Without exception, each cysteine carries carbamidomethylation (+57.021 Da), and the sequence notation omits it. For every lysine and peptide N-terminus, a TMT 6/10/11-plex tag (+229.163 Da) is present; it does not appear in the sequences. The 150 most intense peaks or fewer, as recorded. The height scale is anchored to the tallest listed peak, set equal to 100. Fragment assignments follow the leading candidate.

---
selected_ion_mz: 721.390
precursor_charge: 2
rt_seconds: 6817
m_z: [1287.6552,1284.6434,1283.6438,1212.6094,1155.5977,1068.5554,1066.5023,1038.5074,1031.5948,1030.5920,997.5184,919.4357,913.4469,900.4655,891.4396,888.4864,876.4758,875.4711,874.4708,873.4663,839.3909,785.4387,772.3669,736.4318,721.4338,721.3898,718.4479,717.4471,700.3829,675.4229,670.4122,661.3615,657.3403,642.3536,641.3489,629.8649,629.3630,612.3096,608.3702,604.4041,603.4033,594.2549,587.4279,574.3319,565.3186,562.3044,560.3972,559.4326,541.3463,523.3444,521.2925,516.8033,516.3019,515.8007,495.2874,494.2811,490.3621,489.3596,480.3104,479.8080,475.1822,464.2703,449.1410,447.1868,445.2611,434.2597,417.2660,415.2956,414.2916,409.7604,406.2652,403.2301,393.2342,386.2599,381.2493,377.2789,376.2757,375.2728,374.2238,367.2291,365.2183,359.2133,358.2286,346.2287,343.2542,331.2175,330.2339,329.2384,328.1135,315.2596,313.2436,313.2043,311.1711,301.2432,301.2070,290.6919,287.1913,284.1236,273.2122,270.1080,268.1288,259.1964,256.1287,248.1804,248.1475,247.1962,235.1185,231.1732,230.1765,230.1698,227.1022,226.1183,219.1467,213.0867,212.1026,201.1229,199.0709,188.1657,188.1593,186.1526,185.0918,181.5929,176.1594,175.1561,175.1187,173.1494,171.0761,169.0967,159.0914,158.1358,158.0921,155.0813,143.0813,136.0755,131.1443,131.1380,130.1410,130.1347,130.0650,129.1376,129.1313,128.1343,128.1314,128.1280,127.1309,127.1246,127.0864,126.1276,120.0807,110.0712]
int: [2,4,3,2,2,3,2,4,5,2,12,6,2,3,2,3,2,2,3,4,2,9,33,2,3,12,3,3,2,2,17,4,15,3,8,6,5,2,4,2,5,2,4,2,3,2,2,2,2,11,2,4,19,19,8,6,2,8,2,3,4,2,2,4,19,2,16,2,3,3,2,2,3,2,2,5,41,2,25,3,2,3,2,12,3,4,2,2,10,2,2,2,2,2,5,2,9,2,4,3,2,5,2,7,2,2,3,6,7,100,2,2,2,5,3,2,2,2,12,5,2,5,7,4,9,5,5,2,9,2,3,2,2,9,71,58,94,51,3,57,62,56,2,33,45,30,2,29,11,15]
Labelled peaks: 120.0807 -> F immonium, 126.1276 -> reporter, 127.1246 -> reporter, 127.1309 -> reporter, 128.1280 -> reporter, 128.1314 -> reporter, 128.1343 -> reporter, 129.1313 -> reporter, 129.1376 -> reporter, 130.1347 -> reporter, 130.1410 -> reporter, 131.1380 -> reporter, 131.1443 -> reporter, 230.1698 -> intact tag, 231.1732 -> intact tag 13C, 256.1287 -> SAP internal, 259.1964 -> a1+, 284.1236 -> APD internal, 287.1913 -> b1+, 328.1135 -> PDD internal, 346.2287 -> a2+, 374.2238 -> b2+, 376.2757 -> y1+, 377.2789 -> y1+ 13C, 417.2660 -> a3+, 445.2611 -> b3+, 475.1822 -> PDDF internal, 523.3444 -> y2+, 657.3403 -> b5+, 670.4122 -> y3+, 721.3898 -> p++, 772.3669 -> b6+, 785.4387 -> y4+, 891.4396 -> a7+, 900.4655 -> y5+, 919.4357 -> b7+, 997.5184 -> y6+, 1038.5074 -> a8+, 1066.5023 -> b8+, 1068.5554 -> y7+, 1155.5977 -> y8+
Ranked matches:
- GSAPDDFFK (0.99)
Monoisotopic mass: 1440.7655 Da
Backbone bonds with an ion: 8 of 8
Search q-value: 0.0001

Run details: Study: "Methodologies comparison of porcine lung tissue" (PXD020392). Material from Sus scrofa domesticus was analysed. Sample conditions: material: lung tissue; tmt mix: control and hydrogen sulfide inhalation lung samples; fraction: fraction 4. Protein cleavage by trypsin. Peptides were fragmented with HCD and the spectra were recorded on Orbitrap Fusion Lumos.